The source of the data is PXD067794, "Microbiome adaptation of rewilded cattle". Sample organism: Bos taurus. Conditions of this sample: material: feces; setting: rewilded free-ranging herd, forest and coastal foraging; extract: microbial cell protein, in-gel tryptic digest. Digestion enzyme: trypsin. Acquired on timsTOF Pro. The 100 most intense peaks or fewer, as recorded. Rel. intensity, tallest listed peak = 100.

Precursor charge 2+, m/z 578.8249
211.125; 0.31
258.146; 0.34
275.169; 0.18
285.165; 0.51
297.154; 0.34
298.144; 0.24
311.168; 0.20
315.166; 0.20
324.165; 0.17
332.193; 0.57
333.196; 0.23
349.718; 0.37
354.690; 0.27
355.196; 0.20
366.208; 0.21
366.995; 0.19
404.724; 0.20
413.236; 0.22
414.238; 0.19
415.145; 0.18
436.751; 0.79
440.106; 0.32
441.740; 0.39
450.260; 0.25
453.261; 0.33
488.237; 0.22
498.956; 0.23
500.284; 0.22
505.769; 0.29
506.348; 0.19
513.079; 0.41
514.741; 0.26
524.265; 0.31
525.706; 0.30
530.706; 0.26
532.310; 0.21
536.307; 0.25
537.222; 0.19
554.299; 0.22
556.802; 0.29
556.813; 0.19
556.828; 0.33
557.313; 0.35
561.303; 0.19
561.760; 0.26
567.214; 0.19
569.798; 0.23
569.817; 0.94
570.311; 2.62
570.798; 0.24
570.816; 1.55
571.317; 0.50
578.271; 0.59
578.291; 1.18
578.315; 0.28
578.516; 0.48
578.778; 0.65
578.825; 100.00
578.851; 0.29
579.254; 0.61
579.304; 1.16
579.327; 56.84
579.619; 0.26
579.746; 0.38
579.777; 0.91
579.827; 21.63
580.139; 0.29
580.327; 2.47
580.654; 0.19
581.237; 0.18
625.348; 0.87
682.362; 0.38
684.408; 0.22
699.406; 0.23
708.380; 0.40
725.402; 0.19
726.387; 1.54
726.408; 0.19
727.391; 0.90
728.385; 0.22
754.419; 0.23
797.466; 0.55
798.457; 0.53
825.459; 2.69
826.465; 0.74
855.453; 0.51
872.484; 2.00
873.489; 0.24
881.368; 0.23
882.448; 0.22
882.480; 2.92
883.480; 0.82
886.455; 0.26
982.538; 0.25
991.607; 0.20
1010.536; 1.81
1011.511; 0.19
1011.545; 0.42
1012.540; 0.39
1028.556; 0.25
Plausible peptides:
- (cam)-ARPATATVGQK, 0.70
Precursor neutral mass: 1155.635 Da
Labelled peaks:
258.146,y2-17
275.169,y2
285.165,b2
315.166,y3-17
332.193,y3
333.196,y3 isotope
354.690,b7-18^2
404.724,b8-17^2
413.236,b8^2
436.751,y9^2
441.740,b9^2
453.261,b4
505.769,b10^2
532.310,y5
554.299,b5
569.817,p-18^2
570.311,p-17^2
570.816,p-17^2 isotope
571.317,p-17^2 2nd isotope
578.825,p^2
625.348,b6
708.380,b7-18
726.387,b7
727.391,b7 isotope
797.466,a8
825.459,b8
826.465,b8 isotope
855.453,y9-17
872.484,y9
873.489,y9 isotope
882.480,b9
883.480,b9 isotope
982.538,a10
1010.536,b10
1011.545,b10 isotope
1012.540,b10 2nd isotope